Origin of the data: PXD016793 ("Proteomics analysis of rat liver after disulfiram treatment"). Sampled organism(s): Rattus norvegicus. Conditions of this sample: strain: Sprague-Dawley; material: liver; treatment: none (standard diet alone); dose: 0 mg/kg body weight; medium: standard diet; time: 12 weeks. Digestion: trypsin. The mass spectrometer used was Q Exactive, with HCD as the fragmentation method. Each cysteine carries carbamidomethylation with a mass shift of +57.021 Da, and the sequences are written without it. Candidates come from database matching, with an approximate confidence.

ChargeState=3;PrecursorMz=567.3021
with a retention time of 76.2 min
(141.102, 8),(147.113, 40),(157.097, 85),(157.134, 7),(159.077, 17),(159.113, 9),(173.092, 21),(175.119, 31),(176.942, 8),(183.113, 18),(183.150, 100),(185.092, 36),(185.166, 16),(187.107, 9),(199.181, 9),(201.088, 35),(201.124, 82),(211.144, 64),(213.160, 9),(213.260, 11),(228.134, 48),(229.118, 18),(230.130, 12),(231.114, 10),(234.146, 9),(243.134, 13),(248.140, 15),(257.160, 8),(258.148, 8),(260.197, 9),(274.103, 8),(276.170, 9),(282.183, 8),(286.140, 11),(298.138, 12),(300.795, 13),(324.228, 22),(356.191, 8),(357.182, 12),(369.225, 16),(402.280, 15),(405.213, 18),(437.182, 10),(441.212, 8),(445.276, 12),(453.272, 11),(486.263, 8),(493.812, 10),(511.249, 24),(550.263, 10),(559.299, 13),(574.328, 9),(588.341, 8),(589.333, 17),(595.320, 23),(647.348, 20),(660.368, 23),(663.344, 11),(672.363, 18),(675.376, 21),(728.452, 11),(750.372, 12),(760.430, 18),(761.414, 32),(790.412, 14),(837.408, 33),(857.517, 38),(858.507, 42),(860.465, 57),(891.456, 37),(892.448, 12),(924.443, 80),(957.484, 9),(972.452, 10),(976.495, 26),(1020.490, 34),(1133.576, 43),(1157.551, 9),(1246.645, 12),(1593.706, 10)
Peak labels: 175.119: y1 +R, 402.280: y3 +KV, 574.328: y5 +GD, 675.376: y6 +T, 790.412: y7 +D, 891.456: y8 +T, 1020.490: y9 +E, 1133.576: y10 +L, 1246.645: y11 +L, 672.363: y12(2+) +P, 157.097: b2 +GV, 228.134: b3 +A, 357.182: b4 +E, 257.160: y2-NH3, 663.344: y12-H2O(2+), 274.103: internal DTG, 298.138: internal AEP, 324.228: internal PLL, 453.272: internal EPLL
Sequence: GVAEPLLETDTGDKVR (confidence 0.99)
PTMs: none; Chemical formula: C72H122N20O27; Mass error: +3.3 ppm; Cleavages seen: 12 of 15; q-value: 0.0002; Protein's organism: Rattus norvegicus; Measured neutral mass: 1698.884 Da; Stretches of unproven order: G1-V2, G12-D13, K14-V15